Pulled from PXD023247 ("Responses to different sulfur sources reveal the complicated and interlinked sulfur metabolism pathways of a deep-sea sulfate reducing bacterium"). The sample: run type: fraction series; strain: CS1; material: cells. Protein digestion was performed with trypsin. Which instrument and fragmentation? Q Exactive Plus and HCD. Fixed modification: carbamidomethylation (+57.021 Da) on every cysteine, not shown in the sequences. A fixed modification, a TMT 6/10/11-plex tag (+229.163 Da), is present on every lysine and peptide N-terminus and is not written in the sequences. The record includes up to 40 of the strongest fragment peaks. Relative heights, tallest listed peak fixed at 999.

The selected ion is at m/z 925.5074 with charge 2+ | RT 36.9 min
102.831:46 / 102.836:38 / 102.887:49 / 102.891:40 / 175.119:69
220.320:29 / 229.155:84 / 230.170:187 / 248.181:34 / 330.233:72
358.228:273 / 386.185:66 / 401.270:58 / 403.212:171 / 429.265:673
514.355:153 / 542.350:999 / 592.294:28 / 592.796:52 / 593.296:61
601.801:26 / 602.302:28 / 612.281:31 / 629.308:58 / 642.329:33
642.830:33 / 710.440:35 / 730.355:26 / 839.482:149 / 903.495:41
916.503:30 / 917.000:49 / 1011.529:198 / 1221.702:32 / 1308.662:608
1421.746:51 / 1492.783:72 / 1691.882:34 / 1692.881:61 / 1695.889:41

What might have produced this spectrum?
QAIPAEPALTPEPMR
Assignment confidence: confident

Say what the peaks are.
175.119 y1, 230.170 cleaved tag, 330.233 a1, 358.228 b1, 386.185 y3-NH3, 401.270 a2, 403.212 y3, 429.265 b2, 514.355 a3, 542.350 b3, 612.281 y5-NH3, 629.308 y5, 710.440 b5, 730.355 y6, 839.482 b6, 916.503 p-H2O^2, 917.000 p-NH3^2, 1011.529 y9, 1221.702 b10, 1308.662 y12, 1421.746 y13, 1492.783 y14